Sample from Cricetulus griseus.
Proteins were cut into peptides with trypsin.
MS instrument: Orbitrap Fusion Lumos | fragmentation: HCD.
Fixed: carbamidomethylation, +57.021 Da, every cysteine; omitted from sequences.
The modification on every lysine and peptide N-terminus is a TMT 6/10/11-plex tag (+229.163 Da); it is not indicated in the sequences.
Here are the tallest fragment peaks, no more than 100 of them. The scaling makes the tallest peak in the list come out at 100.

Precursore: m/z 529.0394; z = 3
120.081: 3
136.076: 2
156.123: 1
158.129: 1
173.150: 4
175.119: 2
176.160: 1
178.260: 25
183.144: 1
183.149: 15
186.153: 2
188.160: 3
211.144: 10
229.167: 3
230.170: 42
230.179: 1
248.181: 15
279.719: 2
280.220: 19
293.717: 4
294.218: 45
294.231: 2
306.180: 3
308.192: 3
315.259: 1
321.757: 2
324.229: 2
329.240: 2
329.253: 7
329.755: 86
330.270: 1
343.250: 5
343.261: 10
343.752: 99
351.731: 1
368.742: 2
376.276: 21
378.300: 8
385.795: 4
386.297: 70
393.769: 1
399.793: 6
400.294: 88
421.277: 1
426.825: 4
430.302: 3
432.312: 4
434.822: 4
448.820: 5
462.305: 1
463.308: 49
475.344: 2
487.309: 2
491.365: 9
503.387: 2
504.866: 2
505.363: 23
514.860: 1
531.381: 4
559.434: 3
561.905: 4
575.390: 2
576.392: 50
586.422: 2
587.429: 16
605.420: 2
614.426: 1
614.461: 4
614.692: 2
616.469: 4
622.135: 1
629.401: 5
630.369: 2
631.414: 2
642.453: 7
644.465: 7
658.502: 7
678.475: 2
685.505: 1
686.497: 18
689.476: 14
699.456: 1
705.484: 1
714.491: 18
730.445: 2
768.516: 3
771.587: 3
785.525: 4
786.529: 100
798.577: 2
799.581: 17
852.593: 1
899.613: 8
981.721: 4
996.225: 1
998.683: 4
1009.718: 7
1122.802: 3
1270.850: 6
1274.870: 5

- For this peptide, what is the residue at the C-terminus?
  Lysine, written K.

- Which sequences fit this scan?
  1) KVIPIISK: 99%

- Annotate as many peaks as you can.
  376.276 y(1) +K
463.308 y(2) +S
576.392 y(3) +I
689.476 y(4) +I
786.529 y(5) +P
393.769 y(5)^2+
899.613 y(6) +I
998.683 y(7) +V
587.429 b(1) +K
294.218 b(1)^2+
686.497 b(2) +V
343.752 b(2)^2+
799.581 b(3) +I
400.294 b(3)^2+
448.820 b(4)^2+ +P
1009.718 b(5) +I
505.363 b(5)^2+
1122.802 b(6) +I
561.905 b(6)^2+
605.420 b(7)^2+ +S
768.516 y(5)-H2O
559.434 a(1)
658.502 a(2)
771.587 a(3)
981.721 a(5)
183.149 internal IP-CO
211.144 internal IP
324.229 internal IPI
230.170 tag ion

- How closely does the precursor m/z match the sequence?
  The calculated m/z equals 529.0388; accordingly, the error equals +1.1 ppm.